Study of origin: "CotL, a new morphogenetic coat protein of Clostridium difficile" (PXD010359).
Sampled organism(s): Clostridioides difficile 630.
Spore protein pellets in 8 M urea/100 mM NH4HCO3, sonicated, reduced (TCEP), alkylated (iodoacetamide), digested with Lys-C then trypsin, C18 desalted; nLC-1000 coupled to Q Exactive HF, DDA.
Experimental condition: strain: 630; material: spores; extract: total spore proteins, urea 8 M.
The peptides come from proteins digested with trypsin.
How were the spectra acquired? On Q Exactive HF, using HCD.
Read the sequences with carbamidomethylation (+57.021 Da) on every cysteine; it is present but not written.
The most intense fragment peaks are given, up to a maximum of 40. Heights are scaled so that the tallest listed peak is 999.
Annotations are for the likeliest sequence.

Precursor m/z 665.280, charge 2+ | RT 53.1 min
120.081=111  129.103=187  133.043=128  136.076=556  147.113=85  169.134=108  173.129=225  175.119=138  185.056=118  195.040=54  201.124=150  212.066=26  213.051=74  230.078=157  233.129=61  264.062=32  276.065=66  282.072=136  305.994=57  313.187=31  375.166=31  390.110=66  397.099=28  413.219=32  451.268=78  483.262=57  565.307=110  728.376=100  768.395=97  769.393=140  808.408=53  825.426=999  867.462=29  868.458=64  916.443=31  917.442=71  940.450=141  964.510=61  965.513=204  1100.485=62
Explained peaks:
825.43: y6+
136.08: imm. Y
230.08: b2+
940.45: y7+
175.12: y1+
133.04: imm. C(cam)
565.31: y4+
728.38: y5+
451.27: y3+
213.05: b2-NH3+
276.07: int CD
390.11: b3+
1100.49: y8+
808.41: y6-NH3+
413.22: y6++
375.17: int PYN
212.07: b2-H2O+
Possible identities:
1. DNCDPYNYLR (very high)
Mods: only the fixed ones | Molecular formula: C56H80N16O20S | Monoisotopic mass: 1328.5456 Da | Intensity explained: 57% | Backbone bonds with an ion: 7 of 9 | Source protein: Oxidoreductase (CD630_28680, Q183V4) | Protein's organism: Clostridioides difficile | Precursor neutral mass: 1328.545 Da | Residues whose order the peaks leave open: D1-N2, Y8-L9